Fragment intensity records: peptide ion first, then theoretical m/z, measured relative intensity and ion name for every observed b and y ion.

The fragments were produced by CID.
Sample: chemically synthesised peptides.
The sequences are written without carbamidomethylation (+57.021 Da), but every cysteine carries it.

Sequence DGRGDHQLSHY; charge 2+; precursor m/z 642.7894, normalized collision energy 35
251.106 1 b5^2+
319.140 19 y2
324.161 1 y5^2+
329.157 3 b3
383.665 6 b7^2+
386.178 7 b4
406.172 17 y3
440.207 7 b8^2+
450.204 1 y7^2+
478.715 1 y8^2+
483.723 6 b9^2+
501.205 48 b5
519.256 10 y4
552.253 45 b10^2+
556.765 1 y9^2+
585.276 100 y10^2+
638.264 1 b6
647.315 1 y5
766.323 20 b7
784.374 39 y6
879.407 46 b8
899.401 1 y7
956.422 3 y8
966.439 25 b9
1103.498 1 b10

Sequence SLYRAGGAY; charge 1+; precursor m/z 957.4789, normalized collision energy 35
310.140 1 y3
364.187 8 b3
367.161 1 y4
438.198 5 y5
520.288 100 b4
591.325 18 b5
594.299 24 y6
648.346 11 b6
705.368 33 b7
757.363 36 y7
776.405 92 b8
870.447 8 y8

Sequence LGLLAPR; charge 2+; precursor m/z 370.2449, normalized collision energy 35
171.113 14 b2
175.119 1 y1
228.650 1 y4^2+
272.172 17 y2
284.197 57 b3
285.192 63 y5^2+
313.703 2 y6^2+
343.209 100 y3
397.281 41 b4
456.293 87 y4
468.318 13 b5
565.371 1 b6
569.377 31 y5
626.398 24 y6

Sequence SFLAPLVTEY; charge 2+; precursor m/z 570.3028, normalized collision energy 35
182.081 7 y1
235.108 6 b2
311.124 3 y2
348.192 23 b3
412.171 76 y3
419.229 47 b4
511.240 9 y4
516.282 2 b5
624.324 2 y5
629.366 9 b6
721.377 86 y6
728.434 100 b7
792.414 9 y7
829.482 8 b8
905.498 2 y8
958.524 19 b9

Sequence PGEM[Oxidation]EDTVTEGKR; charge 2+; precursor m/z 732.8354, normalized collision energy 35
284.124 12 b3
303.214 2 y2
360.235 39 y3
395.725 1 y7^2+
431.159 12 b4
453.238 2 y8^2+
489.278 15 y4
560.202 19 b5
590.326 53 y5
591.277 33 y10^2+
655.798 7 y11^2+
675.229 77 b6
684.309 58 y12^2+
689.394 27 y6
790.442 100 y7
875.345 12 b8
905.469 42 y8
976.393 2 b9
1034.511 22 y9
1105.435 5 b10
1162.457 3 b11
1181.547 19 y10
1290.552 15 b12
1310.589 4 y11
1367.611 1 y12

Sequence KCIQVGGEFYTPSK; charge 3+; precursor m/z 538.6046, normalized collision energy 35
166.102 1 y3^2+
201.612 1 b3^2+
216.626 1 y4^2+
234.145 2 y2
265.641 4 b4^2+
289.133 2 b2
298.158 4 y5^2+
315.176 8 b5^2+
331.198 35 y3
343.686 16 b6^2+
371.692 41 y6^2+
372.197 29 b7^2+
402.217 11 b3
432.245 56 y4
436.213 6 y7^2+
436.718 100 b8^2+
464.724 20 y8^2+
493.235 20 y9^2+
510.253 85 b9^2+
530.276 23 b4
542.769 1 y10^2+
591.784 43 b10^2+
595.309 100 y5
606.798 7 y11^2+
629.344 30 b5
642.308 28 b11^2+
663.340 3 y12^2+
686.365 25 b6
690.834 1 b12^2+
734.350 13 b13^2+
742.377 82 y6
743.356 47 y13^2+
743.387 47 b7
871.420 7 y7
872.429 37 b8
928.441 12 y8
985.463 9 y9
1019.498 3 b9
1084.531 1 y10
1182.561 1 b10
1212.589 1 y11
1283.609 1 b11

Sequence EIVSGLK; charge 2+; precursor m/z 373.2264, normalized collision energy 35
147.113 8 y1
243.134 2 b2
252.163 5 y5^2+
260.197 21 y2
308.705 1 y6^2+
317.218 8 y3
342.202 8 b3
404.250 100 y4
429.234 1 b4
486.256 1 b5
503.319 23 y5
599.340 1 b6
616.403 1 y6

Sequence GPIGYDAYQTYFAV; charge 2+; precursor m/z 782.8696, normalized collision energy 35
268.166 6 b3
325.187 3 b4
336.192 25 y3
488.250 17 b5
499.255 15 y4
600.303 28 y5
603.277 13 b6
674.314 39 b7
728.361 45 y6
837.378 42 b8
891.425 22 y7
962.462 5 y8
965.436 44 b9
1066.484 30 b10
1077.489 20 y9
1229.547 100 b11
1240.552 2 y10
1297.573 17 y11
1376.616 57 b12
1410.658 1 y12
1447.653 13 b13

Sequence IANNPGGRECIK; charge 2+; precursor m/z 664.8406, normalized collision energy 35
260.197 3 y2
299.171 3 b3
390.709 1 b8^2+
410.211 1 y7^2+
413.214 11 b4
420.228 10 y3
455.230 3 b9^2+
458.737 29 y8^2+
510.267 2 b5
515.759 17 y9^2+
535.246 12 b10^2+
549.270 5 y4
567.289 1 b6
572.780 52 y10^2+
591.788 7 b11^2+
608.299 41 y11^2+
624.310 2 b7
705.371 3 y5
762.393 7 y6
780.411 4 b8
819.414 13 y7
909.454 15 b9
916.467 100 y8
1030.510 11 y9
1069.484 13 b10
1144.553 6 y10
1182.568 28 b11
1215.590 1 y11

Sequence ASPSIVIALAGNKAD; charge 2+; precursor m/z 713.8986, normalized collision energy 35
205.082 1 y2
256.129 1 b3
333.177 2 y3
343.161 1 b4
380.203 1 y8^2+
436.745 1 y9^2+
447.220 3 y4
456.245 5 b5
486.280 1 y10^2+
504.241 17 y5
555.314 30 b6
575.278 17 y6
586.338 1 y12^2+
611.861 76 b13^2+
634.864 24 y13^2+
647.380 100 b14^2+
668.398 30 b7
678.380 1 y14^2+
688.362 8 y7
739.435 12 b8
759.400 8 y8
852.519 23 b9
872.484 7 y9
923.556 21 b10
971.552 8 y10
980.578 4 b11
1084.636 1 y11
1094.620 5 b12
1171.668 1 y12
1222.715 15 b13
1268.721 1 y13
1293.753 1 b14

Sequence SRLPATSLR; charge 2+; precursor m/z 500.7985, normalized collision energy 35
175.119 21 y1
238.645 1 y4^2+
244.140 29 b2
263.161 1 b5^2+
274.164 1 y5^2+
288.203 3 y2
313.685 5 b6^2+
322.690 10 y6^2+
357.201 13 b7^2+
357.224 13 b3
375.235 5 y3
379.232 5 y7^2+
413.743 3 b8^2+
454.277 4 b4
457.283 12 y8^2+
476.283 15 y4
525.314 9 b5
547.320 9 y5
626.362 12 b6
644.373 100 y6
713.394 21 b7
757.457 60 y7
826.478 35 b8
913.558 1 y8

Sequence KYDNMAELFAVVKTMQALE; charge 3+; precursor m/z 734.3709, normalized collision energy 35
261.121 5 b4^2+
261.145 5 y2
292.166 1 b2
332.182 5 y3
362.160 1 b6^2+
407.193 1 b3
426.681 1 b7^2+
460.240 15 y4
460.250 15 y8^2+
483.223 1 b8^2+
509.784 1 y9^2+
521.235 1 b4
545.302 2 y10^2+
556.758 3 b9^2+
591.281 4 y5
592.276 11 b10^2+
641.810 14 b11^2+
652.276 3 b5
675.378 1 y12^2+
691.345 17 b12^2+
692.328 8 y6
723.313 1 b6
755.392 6 b13^2+
775.418 1 y14^2+
805.916 13 b14^2+
820.423 9 y7
852.356 2 b7
871.436 88 b15^2+
897.960 1 y16^2+
919.492 8 y8
935.466 79 b16^2+
955.474 1 y17^2+
965.440 3 b8
970.984 100 b17^2+
1018.560 4 y9
1027.526 85 b18^2+
1037.005 1 y18^2+
1089.597 1 y10
1112.508 2 b9
1183.545 3 b10
1236.666 1 y11
1282.614 2 b11
1349.750 1 y12
1381.682 3 b12
1478.792 1 y13
1509.777 1 b13
1610.825 1 b14

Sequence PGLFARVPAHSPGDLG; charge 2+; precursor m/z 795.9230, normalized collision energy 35
268.166 2 b3
304.150 2 y3
361.172 1 y4
377.180 1 y8^2+
415.234 3 b4
455.269 2 b9^2+
458.225 39 y5
475.241 2 y10^2+
486.271 4 b5
523.798 4 b10^2+
545.257 25 y6
553.291 3 y11^2+
567.314 14 b11^2+
615.841 5 b12^2+
642.372 14 b6
644.352 9 b13^2+
662.344 14 y13^2+
682.315 17 y7
701.865 100 b14^2+
741.441 40 b7
747.397 5 y15^2+
753.353 9 y8
758.407 47 b15^2+
838.493 3 b8
850.405 25 y9
909.531 17 b9
949.474 6 y10
1046.589 51 b10
1105.575 7 y11
1133.621 57 b11
1176.612 5 y12
1230.674 1 b12
1287.696 1 b13
1323.680 2 y13
1402.723 1 b14
1436.765 1 y14
1493.786 1 y15
1515.807 1 b15